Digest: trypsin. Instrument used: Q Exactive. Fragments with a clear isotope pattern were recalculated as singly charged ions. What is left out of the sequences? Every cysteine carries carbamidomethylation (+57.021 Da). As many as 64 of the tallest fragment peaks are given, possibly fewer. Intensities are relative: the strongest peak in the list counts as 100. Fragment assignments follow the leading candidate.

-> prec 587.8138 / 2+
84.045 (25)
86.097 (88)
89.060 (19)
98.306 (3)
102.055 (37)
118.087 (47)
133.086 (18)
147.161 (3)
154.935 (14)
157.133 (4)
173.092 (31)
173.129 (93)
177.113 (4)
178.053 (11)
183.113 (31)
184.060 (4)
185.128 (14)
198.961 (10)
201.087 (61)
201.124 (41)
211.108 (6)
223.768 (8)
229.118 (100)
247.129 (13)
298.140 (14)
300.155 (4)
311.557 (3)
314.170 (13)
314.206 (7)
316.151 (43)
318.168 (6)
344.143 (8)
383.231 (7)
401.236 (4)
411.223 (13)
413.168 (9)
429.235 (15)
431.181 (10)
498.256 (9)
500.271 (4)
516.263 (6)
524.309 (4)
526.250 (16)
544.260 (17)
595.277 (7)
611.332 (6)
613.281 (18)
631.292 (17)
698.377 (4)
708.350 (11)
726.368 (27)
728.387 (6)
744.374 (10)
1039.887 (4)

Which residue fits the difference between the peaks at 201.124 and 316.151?
Here the gap is 115.027, a match for aspartate (D) with its residue mass of 115.027.

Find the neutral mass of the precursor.
1173.613 Da [(m/z − 1.00728) × 2].

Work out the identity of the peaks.
y1 +V (118.087), y2 +E (247.129), y3 +A (318.168), b2 +SL (201.124), b3 +D (316.151), b4 +L (429.235), b5 +D (544.260), b6 +S (631.292), b7 +I (744.374), y2-H2O (229.118), y3-H2O (300.155), y7-H2O (728.387), b2-H2O (183.113), b3-H2O (298.140), b4-H2O (411.223), b5-H2O (526.250), b6-H2O (613.281), b7-H2O (726.368), a2 (173.129), internal IA-CO (157.133), internal AE-CO (173.092), internal IA (185.128), internal AE (201.087), internal IAE (314.170), internal SII (314.206), internal DLD (344.143), internal DLDS (431.181), immonium E-H2O (84.045), immonium L/I (86.097), immonium E (102.055)

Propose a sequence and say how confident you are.
#1 SLDLDSIIAEV - near certain

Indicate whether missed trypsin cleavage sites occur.
Missed cleavages: none.

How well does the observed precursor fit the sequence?
By calculation the m/z is 587.8137, which means an error of +0.1 ppm.